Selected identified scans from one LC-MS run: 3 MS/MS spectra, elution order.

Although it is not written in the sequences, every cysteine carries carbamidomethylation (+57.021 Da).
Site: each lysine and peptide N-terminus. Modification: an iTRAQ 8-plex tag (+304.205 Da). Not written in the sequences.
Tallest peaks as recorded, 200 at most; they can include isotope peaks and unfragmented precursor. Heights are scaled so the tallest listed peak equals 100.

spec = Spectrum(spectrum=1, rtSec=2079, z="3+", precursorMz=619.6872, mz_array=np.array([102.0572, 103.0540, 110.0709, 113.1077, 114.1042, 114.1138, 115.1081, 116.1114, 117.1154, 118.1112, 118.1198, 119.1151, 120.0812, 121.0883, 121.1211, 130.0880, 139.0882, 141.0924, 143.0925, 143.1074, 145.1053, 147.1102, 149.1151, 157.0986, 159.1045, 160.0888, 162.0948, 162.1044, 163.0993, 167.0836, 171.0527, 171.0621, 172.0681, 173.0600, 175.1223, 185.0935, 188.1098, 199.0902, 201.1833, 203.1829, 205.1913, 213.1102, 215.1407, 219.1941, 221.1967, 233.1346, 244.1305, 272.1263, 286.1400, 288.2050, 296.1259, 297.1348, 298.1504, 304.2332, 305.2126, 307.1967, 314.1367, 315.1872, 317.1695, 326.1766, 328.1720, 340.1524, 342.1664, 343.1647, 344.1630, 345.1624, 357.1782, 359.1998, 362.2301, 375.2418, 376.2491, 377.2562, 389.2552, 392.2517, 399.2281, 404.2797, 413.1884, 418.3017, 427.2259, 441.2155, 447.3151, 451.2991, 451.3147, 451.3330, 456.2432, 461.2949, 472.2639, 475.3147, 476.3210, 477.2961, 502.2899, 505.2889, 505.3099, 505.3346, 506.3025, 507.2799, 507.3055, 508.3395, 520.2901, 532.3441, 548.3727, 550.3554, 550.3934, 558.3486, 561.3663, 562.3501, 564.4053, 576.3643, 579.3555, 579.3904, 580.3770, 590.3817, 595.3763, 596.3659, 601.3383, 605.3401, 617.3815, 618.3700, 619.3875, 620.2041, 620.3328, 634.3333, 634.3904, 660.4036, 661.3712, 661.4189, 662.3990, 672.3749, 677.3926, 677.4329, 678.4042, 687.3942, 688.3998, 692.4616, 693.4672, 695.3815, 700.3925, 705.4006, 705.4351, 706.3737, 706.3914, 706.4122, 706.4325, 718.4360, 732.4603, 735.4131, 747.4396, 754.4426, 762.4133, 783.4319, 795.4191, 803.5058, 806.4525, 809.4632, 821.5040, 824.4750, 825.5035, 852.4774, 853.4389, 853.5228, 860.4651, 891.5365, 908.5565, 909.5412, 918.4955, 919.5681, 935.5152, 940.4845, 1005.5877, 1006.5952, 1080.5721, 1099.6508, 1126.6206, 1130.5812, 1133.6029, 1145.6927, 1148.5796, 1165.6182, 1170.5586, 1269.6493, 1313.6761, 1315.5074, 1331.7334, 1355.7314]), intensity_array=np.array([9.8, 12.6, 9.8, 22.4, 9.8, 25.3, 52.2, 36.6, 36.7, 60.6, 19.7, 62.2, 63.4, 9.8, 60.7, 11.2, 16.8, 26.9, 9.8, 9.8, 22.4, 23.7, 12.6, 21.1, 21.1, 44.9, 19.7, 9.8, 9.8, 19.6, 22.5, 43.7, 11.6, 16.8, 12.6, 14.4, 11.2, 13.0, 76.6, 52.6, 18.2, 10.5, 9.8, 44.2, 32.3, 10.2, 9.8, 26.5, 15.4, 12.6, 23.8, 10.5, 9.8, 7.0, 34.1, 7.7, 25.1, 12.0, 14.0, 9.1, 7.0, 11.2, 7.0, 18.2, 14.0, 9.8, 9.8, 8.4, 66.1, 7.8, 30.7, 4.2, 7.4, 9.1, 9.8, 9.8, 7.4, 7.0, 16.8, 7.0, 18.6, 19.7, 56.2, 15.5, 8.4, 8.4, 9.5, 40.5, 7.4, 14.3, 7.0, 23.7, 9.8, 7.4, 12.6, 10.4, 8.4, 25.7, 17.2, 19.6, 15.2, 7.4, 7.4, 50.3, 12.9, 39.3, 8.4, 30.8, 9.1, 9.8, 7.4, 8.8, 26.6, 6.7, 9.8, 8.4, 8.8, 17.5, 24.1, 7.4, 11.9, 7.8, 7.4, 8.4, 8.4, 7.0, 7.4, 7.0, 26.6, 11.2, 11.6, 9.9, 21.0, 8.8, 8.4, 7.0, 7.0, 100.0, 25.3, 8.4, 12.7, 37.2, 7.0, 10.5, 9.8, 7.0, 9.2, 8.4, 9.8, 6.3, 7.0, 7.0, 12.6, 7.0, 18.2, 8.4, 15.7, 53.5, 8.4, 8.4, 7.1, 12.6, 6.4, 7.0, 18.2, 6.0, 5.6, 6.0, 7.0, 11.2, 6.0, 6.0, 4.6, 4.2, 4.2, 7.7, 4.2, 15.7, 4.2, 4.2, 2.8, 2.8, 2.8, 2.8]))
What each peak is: 705.4006 = b4, 362.2301 = b1, 119.1151 = reporter ion, 121.1211 = reporter ion, 118.1112 = reporter ion, 451.3147 = y1, 852.4774 = b5, 115.1081 = reporter ion, 558.3486 = b3-H2O, 475.3147 = b2, 562.3501 = y2-NH3, 117.1154 = reporter ion, 116.1114 = reporter ion, 305.2126 = cleaved tag, 576.3643 = b3, 114.1138 = reporter ion, 314.1367 = int(PSE), 296.1259 = int(PSE-H2O), 113.1077 = reporter ion, 118.1198 = reporter ion, 447.3151 = a2, 821.5040 = y4, 1165.6182 = b8, 548.3727 = a3, 561.3663 = y2-H2O, 687.3942 = b4-H2O, 114.1042 = reporter ion, 692.4616 = y3, 824.4750 = a5, 476.3210 = b2 M+1, 803.5058 = y4-H2O, 1005.5877 = y6
Candidates:
- GLTEFPSELQK (prob. 0.99)
Molecular formula: C70[13C]14H137N19[15N]2O25
Calculated mass: 1856.0505 Da
Precursor error: -5.8 ppm
Protein match: Leucine-rich repeat-containing protein 57 (Lrrc57, Q9D1G5)
Neutral mass: 1856.040 Da

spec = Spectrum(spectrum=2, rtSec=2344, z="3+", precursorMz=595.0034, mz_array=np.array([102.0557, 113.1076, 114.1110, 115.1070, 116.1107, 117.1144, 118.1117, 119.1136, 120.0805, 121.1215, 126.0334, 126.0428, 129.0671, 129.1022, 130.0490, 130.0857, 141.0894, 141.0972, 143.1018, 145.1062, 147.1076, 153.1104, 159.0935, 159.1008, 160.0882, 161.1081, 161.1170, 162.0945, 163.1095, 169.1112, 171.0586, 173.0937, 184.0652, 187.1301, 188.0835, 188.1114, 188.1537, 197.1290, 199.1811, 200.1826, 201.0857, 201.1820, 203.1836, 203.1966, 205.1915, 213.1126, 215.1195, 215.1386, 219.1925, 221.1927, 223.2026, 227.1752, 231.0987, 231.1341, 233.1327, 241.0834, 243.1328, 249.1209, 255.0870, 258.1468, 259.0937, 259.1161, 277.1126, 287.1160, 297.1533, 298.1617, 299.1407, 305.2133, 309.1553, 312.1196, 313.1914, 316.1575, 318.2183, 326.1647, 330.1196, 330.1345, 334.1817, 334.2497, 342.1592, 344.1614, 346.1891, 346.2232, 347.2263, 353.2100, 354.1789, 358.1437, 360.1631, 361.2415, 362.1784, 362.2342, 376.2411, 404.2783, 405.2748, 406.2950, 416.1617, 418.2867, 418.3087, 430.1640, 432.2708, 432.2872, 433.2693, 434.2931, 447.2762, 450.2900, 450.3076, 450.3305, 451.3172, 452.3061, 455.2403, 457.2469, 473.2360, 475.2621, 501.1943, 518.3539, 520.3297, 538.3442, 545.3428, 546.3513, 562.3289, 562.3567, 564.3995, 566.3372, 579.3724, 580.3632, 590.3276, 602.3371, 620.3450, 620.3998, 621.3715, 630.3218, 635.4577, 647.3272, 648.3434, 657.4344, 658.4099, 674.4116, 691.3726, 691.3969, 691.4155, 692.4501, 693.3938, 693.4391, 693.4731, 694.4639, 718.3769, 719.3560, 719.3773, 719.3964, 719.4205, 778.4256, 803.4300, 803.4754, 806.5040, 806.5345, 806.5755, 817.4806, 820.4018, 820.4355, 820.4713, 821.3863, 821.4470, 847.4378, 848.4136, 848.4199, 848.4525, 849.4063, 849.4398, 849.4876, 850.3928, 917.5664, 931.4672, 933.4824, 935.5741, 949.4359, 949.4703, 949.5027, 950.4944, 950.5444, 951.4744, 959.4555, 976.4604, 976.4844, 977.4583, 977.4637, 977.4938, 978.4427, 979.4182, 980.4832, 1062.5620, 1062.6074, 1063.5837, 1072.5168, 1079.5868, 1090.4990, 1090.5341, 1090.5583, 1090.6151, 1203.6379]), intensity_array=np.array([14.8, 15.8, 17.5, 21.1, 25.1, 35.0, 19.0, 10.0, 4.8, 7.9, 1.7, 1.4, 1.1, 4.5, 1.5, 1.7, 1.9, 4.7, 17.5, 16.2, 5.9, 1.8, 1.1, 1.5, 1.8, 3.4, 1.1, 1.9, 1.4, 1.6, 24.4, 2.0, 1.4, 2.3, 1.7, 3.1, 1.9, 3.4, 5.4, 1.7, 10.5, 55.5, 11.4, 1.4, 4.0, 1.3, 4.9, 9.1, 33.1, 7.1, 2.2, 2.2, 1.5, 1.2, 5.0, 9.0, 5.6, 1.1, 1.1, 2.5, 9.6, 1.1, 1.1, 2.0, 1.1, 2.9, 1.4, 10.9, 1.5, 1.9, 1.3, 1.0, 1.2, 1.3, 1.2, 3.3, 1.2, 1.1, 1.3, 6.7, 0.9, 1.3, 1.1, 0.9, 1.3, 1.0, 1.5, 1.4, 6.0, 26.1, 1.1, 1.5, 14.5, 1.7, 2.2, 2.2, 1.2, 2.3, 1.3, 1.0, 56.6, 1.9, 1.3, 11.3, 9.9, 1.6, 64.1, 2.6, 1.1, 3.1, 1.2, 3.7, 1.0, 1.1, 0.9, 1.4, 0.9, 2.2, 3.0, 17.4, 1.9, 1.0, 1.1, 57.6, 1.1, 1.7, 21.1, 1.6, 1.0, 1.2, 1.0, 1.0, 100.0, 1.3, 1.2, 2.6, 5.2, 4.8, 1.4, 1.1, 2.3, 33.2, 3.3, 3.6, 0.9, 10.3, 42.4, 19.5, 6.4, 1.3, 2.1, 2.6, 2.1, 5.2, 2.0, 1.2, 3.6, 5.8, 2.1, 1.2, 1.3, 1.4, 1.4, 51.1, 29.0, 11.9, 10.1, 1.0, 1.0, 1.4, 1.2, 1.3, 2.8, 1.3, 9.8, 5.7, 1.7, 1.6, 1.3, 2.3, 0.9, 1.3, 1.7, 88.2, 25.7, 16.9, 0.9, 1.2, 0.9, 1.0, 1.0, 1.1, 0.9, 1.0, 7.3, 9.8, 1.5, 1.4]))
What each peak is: 451.3172 = y1, 580.3632 = y2, 117.1144 = reporter ion, 693.4391 = y3, 977.4938 = b5, 116.1107 = reporter ion, 115.1070 = reporter ion, 118.1117 = reporter ion, 114.1110 = reporter ion, 562.3567 = y2-H2O, 113.1076 = reporter ion, 102.0557 = immonium E, 305.2133 = cleaved tag, 119.1136 = reporter ion, 1090.5583 = b6, 121.1215 = reporter ion, 806.5345 = y4, 959.4555 = b5-H2O, 434.2931 = y1-NH3, 602.3371 = b7^2, 1203.6379 = b7
Candidates:
- DFICHLLEK (prob. 0.85)
Molecular formula: C67[13C]14H131N19[15N]2O21S
Calculated mass: 1781.9960 Da
Precursor error: -4.2 ppm
Protein match: Calcium/calmodulin-dependent protein kinase type 1G (Camk1g, Q91VB2)
Neutral mass: 1781.988 Da

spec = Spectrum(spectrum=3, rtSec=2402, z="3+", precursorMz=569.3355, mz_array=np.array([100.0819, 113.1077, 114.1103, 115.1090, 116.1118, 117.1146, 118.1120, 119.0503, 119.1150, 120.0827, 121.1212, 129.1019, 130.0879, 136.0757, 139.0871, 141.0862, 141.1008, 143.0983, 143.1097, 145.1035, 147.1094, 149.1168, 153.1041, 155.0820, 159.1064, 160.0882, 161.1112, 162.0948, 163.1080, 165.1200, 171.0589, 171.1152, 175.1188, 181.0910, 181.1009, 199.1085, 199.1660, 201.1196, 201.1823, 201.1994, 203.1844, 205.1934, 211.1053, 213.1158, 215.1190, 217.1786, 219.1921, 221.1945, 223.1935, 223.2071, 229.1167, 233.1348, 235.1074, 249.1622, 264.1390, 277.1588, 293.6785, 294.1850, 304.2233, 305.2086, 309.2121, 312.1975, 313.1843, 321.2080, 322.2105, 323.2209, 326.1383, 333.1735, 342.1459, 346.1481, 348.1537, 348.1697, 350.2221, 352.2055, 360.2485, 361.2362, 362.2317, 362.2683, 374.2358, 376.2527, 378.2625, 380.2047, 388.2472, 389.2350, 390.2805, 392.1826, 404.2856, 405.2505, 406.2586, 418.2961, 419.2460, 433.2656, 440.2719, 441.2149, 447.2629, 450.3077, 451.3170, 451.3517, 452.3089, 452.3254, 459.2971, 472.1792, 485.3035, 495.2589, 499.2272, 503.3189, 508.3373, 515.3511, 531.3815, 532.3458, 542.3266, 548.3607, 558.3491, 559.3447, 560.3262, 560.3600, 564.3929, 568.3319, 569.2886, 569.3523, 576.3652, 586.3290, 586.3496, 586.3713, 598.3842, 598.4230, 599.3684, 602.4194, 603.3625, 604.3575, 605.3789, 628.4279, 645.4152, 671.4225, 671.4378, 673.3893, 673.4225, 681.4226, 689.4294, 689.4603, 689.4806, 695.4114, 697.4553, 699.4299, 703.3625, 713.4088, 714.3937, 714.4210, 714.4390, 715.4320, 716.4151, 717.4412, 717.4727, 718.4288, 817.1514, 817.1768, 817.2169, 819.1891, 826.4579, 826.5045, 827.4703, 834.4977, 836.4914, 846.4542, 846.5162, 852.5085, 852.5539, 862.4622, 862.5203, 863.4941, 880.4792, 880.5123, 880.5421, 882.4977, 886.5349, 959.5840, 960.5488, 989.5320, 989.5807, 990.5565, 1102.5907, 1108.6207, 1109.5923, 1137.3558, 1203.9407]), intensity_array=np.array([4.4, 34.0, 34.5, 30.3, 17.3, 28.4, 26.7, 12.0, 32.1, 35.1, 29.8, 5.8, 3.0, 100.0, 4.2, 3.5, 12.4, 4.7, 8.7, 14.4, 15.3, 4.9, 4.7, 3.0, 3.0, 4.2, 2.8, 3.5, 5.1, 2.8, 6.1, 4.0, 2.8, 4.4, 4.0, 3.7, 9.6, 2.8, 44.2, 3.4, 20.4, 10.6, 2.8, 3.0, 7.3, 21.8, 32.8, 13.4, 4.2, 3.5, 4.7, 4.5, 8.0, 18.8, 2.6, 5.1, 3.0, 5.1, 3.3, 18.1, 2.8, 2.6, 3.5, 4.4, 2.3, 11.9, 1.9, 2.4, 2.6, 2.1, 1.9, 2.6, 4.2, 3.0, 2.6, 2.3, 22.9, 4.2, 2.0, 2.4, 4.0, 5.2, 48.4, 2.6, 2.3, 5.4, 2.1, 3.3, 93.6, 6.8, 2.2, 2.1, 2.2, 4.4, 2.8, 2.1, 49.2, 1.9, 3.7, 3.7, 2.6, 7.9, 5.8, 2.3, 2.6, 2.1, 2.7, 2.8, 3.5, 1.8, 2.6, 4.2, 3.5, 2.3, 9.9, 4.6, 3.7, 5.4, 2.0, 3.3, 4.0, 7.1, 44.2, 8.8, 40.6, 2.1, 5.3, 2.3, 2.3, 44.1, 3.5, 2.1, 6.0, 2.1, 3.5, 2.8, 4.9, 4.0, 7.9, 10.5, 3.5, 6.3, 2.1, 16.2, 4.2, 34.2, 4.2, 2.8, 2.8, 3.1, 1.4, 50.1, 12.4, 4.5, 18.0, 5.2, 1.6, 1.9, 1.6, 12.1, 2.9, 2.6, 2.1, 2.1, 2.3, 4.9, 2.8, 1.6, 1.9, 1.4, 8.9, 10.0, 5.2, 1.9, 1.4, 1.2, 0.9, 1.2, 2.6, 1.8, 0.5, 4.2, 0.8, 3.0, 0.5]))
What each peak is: 136.0757 = immonium Y, 406.2586 = b1, 717.4412 = b4, 451.3170 = y1, 586.3496 = b3-H2O, 604.3575 = b3, 598.3842 = y2, 114.1103 = reporter ion, 713.4088 = y3, 113.1077 = reporter ion, 119.1150 = reporter ion, 115.1090 = reporter ion, 121.1212 = reporter ion, 117.1146 = reporter ion, 118.1120 = reporter ion, 116.1118 = reporter ion, 699.4299 = b4-H2O, 880.5123 = b5, 485.3035 = b2-H2O, 392.1826 = int(YLD), 852.5085 = a5, 229.1167 = int(LD), 1108.6207 = b7, 703.3625 = int(PTLYLD), 378.2625 = a1, 576.3652 = a3, 199.1085 = int(PT)
Candidates:
- TPTLYLDFK (prob. 0.99)
Molecular formula: C67[13C]14H128N16[15N]2O21
Calculated mass: 1704.9912 Da
Precursor error: -3.8 ppm
Neutral mass: 1704.985 Da

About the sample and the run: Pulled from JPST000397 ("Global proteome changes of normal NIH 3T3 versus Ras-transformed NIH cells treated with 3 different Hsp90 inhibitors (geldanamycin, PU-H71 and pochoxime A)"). Sample: Mus musculus. An isogenic pair of normal and Ras-transformed NIH-3T3 mouse fibroblasts was used to test how three chemically different Hsp90 inhibitors (geldanamycin, PU-H71, pochoxime A) change the proteome, and whether transformed cells are more sensitive. Cells were treated at IC25 doses or with DMSO for 24 h, and the eight conditions were multiplexed with iTRAQ 8-plex in three biological experiments, each fractionated before LC-MS/MS. Sample conditions: material: cultured fibroblast cells; time: 24 h treatment; medium: DMEM with 10% fetal bovine serum; mixed in run: normal NIH-3T3 and Ras-transformed NIH-3T3 cells treated with vehicle (DMSO), geldanamycin, PU-H71 or pochoxime A. The protease here was trypsin. MS instrument: TripleTOF 5600.